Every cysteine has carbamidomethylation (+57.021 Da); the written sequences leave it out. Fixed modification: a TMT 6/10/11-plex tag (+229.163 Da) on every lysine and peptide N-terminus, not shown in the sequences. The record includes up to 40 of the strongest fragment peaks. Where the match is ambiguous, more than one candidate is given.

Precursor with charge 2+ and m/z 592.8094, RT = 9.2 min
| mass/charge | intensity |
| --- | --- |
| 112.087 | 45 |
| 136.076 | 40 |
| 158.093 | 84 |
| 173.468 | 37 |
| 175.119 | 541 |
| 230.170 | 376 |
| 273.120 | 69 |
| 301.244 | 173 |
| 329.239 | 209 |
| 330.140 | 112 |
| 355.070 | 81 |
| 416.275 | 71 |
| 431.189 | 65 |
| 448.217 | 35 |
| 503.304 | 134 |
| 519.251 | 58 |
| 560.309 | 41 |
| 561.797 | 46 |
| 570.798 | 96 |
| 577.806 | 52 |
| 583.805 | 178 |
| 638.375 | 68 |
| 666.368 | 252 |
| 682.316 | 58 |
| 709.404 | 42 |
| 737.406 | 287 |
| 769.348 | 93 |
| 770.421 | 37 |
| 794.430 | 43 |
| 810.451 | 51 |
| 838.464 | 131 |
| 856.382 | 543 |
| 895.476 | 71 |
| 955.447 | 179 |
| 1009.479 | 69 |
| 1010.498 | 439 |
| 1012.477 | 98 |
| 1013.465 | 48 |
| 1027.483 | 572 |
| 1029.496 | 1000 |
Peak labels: 175.119 is y1 +R | 448.217 is y4 +TGD | 519.251 is y5 +A | 682.316 is y6 +Y | 769.348 is y7 +S | 856.382 is y8 +S | 329.239 is b1 +V | 416.275 is b2 +S | 503.304 is b3 +S | 666.368 is b4 +Y | 737.406 is b5 +A | 838.464 is b6 +T | 895.476 is b7 +G | 1010.498 is b8 +D | 158.093 is y1-NH3 | 273.120 is y2-NH3 | 330.140 is y3-NH3 | 431.189 is y4-NH3 | 301.244 is a1 | 638.375 is a4 | 583.805 is prec-H2O²⁺ | 112.087 is immonium R-NH3 | 136.076 is immonium Y | 230.170 is tag ion
Leading candidate: VSSYATGDR (99%)
Mods: only the fixed ones; Molecular formula: C47[13C]4H82N13[15N]O18; Monoisotopic mass: 1183.6036 Da; Precursor error: +0.5 ppm; Explained intensity: 62%; Backbone bonds with an ion: 8 of 8; Observed mass: 1183.604 Da

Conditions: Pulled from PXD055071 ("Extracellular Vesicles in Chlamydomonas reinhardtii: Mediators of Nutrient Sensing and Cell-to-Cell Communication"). Taxonomy: Chlamydomonas reinhardtii. The study examines extracellular vesicles released by the green microalga Chlamydomonas reinhardtii at different growth stages and under nitrogen depletion. EV proteomes were compared across logarithmic growth, nitrogen depletion and plateau (stationary) stage cultures, each in triplicate. Conditions of this sample: material: extracellular vesicles from culture medium. Digest: trypsin. How were the spectra acquired? On Orbitrap Fusion, using HCD.